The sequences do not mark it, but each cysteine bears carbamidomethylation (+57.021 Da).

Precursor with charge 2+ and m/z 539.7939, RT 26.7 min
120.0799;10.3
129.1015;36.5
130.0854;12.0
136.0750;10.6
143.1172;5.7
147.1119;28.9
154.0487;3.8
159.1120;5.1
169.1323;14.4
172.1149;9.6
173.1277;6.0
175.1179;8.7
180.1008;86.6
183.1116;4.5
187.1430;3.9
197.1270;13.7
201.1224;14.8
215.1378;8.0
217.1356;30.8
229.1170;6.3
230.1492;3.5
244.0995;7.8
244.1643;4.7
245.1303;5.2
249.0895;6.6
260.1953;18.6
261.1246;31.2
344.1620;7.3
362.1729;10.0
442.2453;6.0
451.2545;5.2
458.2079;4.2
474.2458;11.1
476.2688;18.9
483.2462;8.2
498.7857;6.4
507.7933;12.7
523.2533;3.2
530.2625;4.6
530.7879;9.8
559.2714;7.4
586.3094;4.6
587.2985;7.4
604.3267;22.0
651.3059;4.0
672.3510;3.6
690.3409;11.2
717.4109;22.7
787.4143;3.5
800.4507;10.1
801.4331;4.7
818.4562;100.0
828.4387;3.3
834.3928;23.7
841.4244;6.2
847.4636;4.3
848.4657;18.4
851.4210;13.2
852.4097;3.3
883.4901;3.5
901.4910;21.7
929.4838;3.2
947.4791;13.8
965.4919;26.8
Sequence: IM[Oxidation]TLQSEIK (99%)
Mods: oxidation on M2; Chemical formula: C46H83N11O16S; Calculated mass: 1077.5740 Da; Explained intensity: 56%; Source protein: HoloCentric chromosome binding Protein (hcp-1, O76447); Position in protein: 1371-1379; Organism: Caenorhabditis elegans; Neutral mass: 1077.573 Da
Interpreted peaks: 818.4562 = y7+; 129.1015 = y1-H2O+; 261.1246 = b2+; 147.1119 = y1+; 965.4919 = y8+; 717.4109 = y6+; 604.3267 = y5+; 901.4910 = y8-CH4SO+; 476.2688 = y4+; 260.1953 = y2+; 947.4791 = y8-H2O+; 197.1270 = b2-CH4SO+; 507.7933 = prec-CH4SO++; 130.0854 = y1-NH3+; 690.3409 = b6+; 474.2458 = y8-H2O++; 800.4507 = y7-H2O+; 362.1729 = b3+; 530.7879 = prec-H2O++; 483.2462 = y8++; 215.1378 = int. TL; 587.2985 = y5-NH3+; 344.1620 = b3-H2O+; 249.0895 = int. M[Oxidation]T; 801.4331 = y7-NH3+; 187.1430 = int. TL-CO

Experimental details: Sample source (organism): Caenorhabditis elegans. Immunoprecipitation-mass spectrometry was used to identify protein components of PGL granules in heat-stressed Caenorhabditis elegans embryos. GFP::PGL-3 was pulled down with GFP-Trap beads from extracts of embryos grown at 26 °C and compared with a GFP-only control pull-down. The sample: material: embryos; treatment: heat stress (26 °C); extract: GFP-Trap immunoprecipitation. The sample was digested using trypsin. Instrument used: Orbitrap Exploris 480. Fragmentation used: HCD.